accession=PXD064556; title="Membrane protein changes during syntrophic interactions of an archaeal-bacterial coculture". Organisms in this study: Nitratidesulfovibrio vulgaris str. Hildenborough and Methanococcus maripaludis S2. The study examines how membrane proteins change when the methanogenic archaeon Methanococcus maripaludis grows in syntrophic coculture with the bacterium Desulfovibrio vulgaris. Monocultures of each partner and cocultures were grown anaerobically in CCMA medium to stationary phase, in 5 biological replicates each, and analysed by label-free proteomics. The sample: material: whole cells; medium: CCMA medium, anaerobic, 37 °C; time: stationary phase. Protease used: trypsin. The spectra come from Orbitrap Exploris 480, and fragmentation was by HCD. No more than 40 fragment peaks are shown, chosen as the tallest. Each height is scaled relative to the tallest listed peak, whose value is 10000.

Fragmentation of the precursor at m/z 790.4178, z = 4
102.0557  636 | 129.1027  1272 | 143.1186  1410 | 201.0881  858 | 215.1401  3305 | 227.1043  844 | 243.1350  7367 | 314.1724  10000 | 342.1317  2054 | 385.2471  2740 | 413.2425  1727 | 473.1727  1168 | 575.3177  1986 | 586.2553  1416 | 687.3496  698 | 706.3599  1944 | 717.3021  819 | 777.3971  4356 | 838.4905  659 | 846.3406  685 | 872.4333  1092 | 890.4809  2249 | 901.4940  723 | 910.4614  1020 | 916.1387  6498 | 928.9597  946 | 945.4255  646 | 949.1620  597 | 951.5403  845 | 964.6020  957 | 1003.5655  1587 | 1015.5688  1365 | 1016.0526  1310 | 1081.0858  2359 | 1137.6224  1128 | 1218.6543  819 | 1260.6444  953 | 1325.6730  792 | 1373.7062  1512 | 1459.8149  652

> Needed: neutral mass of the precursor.
3157.642 Da = 4 × (m/z − 1.00728).

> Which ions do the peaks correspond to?
102.0557 imm(E), 129.1027 y1-H2O, 201.0881 internal EA, 215.1401 a2, 227.1043 internal PE, 243.1350 b2, 314.1724 b3, 342.1317 internal PED, 385.2471 a4, 413.2425 b4, 473.1727 internal PEDM, 575.3177 y6, 586.2553 internal PEDML, 706.3599 y7, 717.3021 internal PEDMLM, 777.3971 y8, 890.4809 y9, 901.4940 y17²⁺, 916.1387 y25³⁺, 949.1620 y26³⁺, 1003.5655 y10, 1015.5688 y19²⁺, 1081.0858 y20²⁺, 1137.6224 y21²⁺, 1218.6543 y12, 1260.6444 y23²⁺, 1373.7062 y25²⁺, 1459.8149 y14

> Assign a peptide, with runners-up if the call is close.
LEAVPEDMLMEVDKVLQSQLIAMGGKEGK (very strong, 99%)

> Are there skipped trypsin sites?
The enzyme failed to cut after K14 and K26, giving a count of 2.